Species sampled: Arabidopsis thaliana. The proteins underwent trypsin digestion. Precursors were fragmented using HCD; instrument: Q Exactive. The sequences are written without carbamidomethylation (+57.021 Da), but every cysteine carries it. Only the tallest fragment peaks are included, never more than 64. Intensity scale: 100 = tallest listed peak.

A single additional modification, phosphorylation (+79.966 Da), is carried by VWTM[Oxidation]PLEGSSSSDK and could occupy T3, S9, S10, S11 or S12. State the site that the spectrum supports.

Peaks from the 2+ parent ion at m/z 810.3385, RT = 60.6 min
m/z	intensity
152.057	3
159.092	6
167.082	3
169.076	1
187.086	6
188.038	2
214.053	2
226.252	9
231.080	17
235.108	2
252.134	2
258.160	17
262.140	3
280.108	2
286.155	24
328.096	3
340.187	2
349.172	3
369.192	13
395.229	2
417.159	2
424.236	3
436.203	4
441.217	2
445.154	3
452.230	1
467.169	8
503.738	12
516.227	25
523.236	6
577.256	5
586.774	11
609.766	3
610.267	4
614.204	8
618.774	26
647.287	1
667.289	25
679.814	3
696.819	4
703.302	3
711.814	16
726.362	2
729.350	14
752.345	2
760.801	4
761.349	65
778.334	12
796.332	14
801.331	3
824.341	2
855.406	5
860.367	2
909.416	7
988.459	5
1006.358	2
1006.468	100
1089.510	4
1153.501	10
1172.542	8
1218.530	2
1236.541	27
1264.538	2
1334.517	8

Judged by y(7) at 667.289, y(8) at 796.332 and y(10) at 1006.468, the fit is to T3 and not to S9. y(7) at 667.289, y(8) at 796.332 and y(10) at 1006.468 can be matched with the modification on T3, but not with it on S10. Ion evidence (y(7) at 667.289, y(8) at 796.332 and y(10) at 1006.468) fits T3, not S11. Answer: T3 (VWT[Phospho]M[Oxidation]PLEGSSSSDK).

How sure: very strong
Assignments: immonium W at 159.092, a(2) at 258.160, y(2) at 262.140, b(2) at 286.155, internal PLE at 340.187, y(3) at 349.172, b(3)-H3PO4 at 369.192, y(4) at 436.203, b(3) at 467.169, y(10)(2+) at 503.738, b(4)-H3PO4 at 516.227, y(5) at 523.236, y(11)(2+) at 577.256, y(6) at 610.267, b(4) at 614.204, y(12)-H3PO4(2+) at 618.774, y(7) at 667.289, y(13)-H3PO4(2+) at 711.814, b(6)-H3PO4 at 726.362, y(13)(2+) at 760.801, prec-H3PO4(2+) at 761.349, prec-CH4SO(2+) at 778.334, y(8) at 796.332, prec-H2O(2+) at 801.331, b(6) at 824.341, b(7)-H3PO4 at 855.406, y(9) at 909.416, y(10)-H2O at 988.459, y(10) at 1006.468, y(11)-CH4SO at 1089.510, y(11) at 1153.501, y(12)-H3PO4 at 1236.541, y(12) at 1334.517